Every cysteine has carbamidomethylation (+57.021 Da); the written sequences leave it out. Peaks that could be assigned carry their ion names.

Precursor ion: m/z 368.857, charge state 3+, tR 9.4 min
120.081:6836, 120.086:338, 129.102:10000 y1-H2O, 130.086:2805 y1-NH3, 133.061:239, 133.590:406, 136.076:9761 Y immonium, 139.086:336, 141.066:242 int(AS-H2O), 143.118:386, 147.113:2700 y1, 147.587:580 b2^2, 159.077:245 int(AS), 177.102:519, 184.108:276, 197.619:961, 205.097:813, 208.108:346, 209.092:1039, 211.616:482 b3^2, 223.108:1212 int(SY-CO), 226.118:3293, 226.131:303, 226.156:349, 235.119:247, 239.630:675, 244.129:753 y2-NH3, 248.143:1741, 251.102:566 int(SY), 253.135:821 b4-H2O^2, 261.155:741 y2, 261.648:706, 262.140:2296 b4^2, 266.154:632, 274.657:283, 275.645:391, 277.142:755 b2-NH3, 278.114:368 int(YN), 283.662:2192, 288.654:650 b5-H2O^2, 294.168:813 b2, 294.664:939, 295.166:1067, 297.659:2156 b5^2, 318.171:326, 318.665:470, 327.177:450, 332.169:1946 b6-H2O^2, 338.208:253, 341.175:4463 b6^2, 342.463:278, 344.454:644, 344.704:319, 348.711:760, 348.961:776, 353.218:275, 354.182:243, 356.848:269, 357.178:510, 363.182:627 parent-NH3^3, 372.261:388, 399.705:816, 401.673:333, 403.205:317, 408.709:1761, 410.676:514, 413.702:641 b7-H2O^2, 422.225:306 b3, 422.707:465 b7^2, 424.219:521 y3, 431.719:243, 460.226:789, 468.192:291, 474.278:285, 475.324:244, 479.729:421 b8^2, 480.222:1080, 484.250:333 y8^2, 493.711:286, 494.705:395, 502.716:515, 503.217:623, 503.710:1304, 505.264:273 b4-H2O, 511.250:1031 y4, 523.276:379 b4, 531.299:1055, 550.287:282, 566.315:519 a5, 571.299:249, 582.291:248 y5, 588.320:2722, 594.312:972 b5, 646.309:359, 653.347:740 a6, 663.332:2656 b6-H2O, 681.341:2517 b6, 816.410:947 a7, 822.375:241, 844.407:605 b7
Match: HRQTASYNK
Confidence: 0.99
PTMs: none | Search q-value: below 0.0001 | Organism: Trichoplusia ni

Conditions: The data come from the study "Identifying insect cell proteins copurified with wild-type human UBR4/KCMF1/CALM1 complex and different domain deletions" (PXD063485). The sample material stems from Trichoplusia ni. Recorded for this sample: strain: High Five cells; material: purified recombinant human UBR4/KCMF1/CALM1 complex with copurified insect proteins; extract: HisTrap affinity and size-exclusion purification. Enzymatic digestion was performed using trypsin. Instrument used: Orbitrap Exploris 480. Fragmentation used: HCD.